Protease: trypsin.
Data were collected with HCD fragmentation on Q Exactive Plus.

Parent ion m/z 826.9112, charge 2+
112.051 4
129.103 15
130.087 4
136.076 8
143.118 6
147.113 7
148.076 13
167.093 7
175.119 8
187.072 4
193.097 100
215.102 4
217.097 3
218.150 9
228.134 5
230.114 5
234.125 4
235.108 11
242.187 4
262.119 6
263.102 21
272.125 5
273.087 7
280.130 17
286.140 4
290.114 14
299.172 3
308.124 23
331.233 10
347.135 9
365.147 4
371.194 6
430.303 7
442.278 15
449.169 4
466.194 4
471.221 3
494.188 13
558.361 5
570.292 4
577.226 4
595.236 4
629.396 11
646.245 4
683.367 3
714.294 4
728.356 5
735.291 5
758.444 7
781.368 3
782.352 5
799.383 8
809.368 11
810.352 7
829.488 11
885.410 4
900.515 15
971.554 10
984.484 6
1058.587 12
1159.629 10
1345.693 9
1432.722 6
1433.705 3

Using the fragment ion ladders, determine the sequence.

Precursor (2+) at m/z 826.9112: neutral mass 1651.808 Da.

The y ions, taken from the C-terminus, build up from water plus a proton (19.018):
y1 147.113: +128.095 = K
y2 218.150: +71.037 = A
y3 331.233: +113.083 = L/I
y4 430.303: +99.070 = V
y5 558.361: +128.058 = Q
y6 629.396: +71.035 = A
y7 758.444: +129.048 = E
y8 829.488: +71.044 = A
y9 900.515: +71.027 = A
y10 971.554: +71.039 = A
y11 1058.587: +87.033 = S
y12 1159.629: +101.042 = T
y? 1345.693: +186.064 = a gap that may be W, or A + D, or E + G (this step gives no order)
y? 1432.722: +87.029 = S
From the end of the y ladder to the whole peptide (MH+): 220.09 = Y with the terminal +57.02

b series, N-terminal residue first, counted from a proton (1.007):
b2 308.124: +307.117 = a gap that may be C(+57.02) + F (this step gives no order)
b3 365.147: +57.023 = G
b4 494.188: +129.041 = E
b5 595.236: +101.048 = T

matched_peptide = [+57.0215]-YSGETSAAAEAQVLAK; calculated_mass = 1651.805 Da. Caveat: nothing in these steps tells L from I.

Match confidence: fairly confident, 85%
Fragment assignments: y1-H2O 129.103, y1-NH3 130.087, immonium Y 136.076, y1 147.113, internal GE 187.072, a1 193.097, y2 218.150, internal QV 228.134, internal SAA 230.114, internal AAE 272.125, a2 280.130, b2-H2O 290.114, internal AQV 299.172, b2 308.124, y3 331.233, b3-H2O 347.135, b3 365.147, y4 430.303, a4 466.194, b4 494.188, y5 558.361, b5-H2O 577.226, b5 595.236, y6 629.396, b7-H2O 735.291, y7 758.444, y8 829.488, y9 900.515, y10 971.554, y11 1058.587, y12 1159.629, y14 1345.693, y15 1432.722